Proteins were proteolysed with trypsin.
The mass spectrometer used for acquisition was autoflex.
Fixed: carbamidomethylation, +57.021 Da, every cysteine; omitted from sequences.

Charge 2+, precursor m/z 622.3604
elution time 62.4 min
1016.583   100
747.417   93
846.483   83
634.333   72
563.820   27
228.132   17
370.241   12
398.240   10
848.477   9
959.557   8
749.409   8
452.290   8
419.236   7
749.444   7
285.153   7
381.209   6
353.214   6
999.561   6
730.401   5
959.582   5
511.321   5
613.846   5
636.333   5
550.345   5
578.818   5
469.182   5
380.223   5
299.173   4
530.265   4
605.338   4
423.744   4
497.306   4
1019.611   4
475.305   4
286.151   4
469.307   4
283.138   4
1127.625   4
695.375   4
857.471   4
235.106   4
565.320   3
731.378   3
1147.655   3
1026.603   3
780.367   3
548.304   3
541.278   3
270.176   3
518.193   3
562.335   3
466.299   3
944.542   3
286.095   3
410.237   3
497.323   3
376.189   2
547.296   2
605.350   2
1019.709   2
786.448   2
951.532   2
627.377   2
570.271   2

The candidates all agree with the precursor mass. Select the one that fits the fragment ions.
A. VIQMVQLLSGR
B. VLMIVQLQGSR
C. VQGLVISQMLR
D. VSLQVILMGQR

Answer: C
Looking at matched b and y ions, we get 0 for A, 0 for B, 12 for C and 1 for D.

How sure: confident, 99%
Assigned peaks:
mz,ion
228.132,b2
285.153,b3
370.241,a4
380.223,b4-H2O
381.209,b4-NH3
398.240,b4
419.236,y3
423.744,y7^2
469.307,a5
497.306,b5
547.296,y4
563.820,y10-H2O^2
613.846,precursor-NH3^2
634.333,y5
730.401,y6-NH3
747.417,y6
846.483,y7
959.582,y8
999.561,y9-NH3
1016.583,y9
1127.625,y10-NH3